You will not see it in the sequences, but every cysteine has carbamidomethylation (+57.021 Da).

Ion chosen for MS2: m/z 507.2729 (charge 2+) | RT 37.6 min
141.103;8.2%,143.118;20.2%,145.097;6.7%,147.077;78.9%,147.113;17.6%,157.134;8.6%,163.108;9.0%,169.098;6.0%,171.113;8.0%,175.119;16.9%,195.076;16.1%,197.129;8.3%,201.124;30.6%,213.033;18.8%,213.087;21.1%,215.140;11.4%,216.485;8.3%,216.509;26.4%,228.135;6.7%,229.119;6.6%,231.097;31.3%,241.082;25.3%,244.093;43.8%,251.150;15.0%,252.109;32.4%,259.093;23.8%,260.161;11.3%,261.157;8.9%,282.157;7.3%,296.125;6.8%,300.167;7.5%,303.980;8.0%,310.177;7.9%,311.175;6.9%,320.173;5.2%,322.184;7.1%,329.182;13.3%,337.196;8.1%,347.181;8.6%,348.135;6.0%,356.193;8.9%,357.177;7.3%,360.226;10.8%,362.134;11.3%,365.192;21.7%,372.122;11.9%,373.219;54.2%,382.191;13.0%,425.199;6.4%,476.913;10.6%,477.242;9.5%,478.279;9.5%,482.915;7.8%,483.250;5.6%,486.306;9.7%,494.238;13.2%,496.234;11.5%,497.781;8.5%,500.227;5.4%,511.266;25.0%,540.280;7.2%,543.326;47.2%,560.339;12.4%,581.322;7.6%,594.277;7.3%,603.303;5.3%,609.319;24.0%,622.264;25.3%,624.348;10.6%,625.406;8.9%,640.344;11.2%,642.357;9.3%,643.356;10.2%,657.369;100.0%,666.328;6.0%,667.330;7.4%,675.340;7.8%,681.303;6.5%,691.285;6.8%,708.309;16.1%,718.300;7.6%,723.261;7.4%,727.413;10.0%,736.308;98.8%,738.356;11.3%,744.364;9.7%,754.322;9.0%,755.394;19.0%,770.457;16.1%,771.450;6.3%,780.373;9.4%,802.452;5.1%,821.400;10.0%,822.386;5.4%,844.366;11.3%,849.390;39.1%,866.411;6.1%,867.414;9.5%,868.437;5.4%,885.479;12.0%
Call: GADINGLPTR
Confidence: 0.99
PTMs: none
Mass error: +1.1 ppm
Explained intensity: 22%
Precursor neutral mass: 1012.531 Da
Labelled peaks: y1 = 175.119 | b3 = 244.093 | a4 = 329.182 | y3-NH3 = 356.193 | b4 = 357.177 | y3 = 373.219 | y4 = 486.306 | y5 = 543.326 | y6-NH3 = 640.344 | y6 = 657.369 | y7 = 770.457 | y8 = 885.479

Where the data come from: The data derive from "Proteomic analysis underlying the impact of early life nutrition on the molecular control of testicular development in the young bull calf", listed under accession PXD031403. Origin (species): Bos taurus. Sample conditions: material: testes parenchyma. Protein cleavage by trypsin. Instrument and fragmentation method: Q Exactive, HCD.